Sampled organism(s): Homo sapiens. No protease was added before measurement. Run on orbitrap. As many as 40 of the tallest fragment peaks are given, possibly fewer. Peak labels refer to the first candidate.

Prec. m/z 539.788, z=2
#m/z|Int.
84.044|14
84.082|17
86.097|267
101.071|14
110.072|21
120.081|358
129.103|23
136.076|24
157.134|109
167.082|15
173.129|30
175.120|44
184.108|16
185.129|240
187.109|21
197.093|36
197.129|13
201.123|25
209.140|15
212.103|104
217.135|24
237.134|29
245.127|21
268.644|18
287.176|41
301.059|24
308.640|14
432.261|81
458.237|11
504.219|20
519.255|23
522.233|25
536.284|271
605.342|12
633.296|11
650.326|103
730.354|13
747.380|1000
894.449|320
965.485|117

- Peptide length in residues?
  9 residues.

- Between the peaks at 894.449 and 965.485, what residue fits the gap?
  Delta = 71.036; match: alanine (A) (residue mass 71.037).

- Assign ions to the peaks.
  86.10 is immonium L/I, 120.08 is immonium F, 136.08 is immonium Y, 157.13 is a(2), 175.12 is y(1), 184.11 is internal-PN-CO, 185.13 is b(2), 212.10 is internal-PN, 217.14 is internal-FP-CO, 245.13 is internal-FP, 268.64 is y(4)^2+, 519.26 is y(4)-NH3, 536.28 is y(4), 633.30 is y(5)-NH3, 650.33 is y(5), 730.35 is y(6)-NH3, 747.38 is y(6), 894.45 is y(7), 965.49 is y(8)

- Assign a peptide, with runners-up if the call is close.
  IAFPNPYTR (near certain)

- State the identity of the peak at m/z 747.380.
  At m/z 747.380 the ion is y(6), which denotes the last 6 residues (PNPYTR), charge 1+.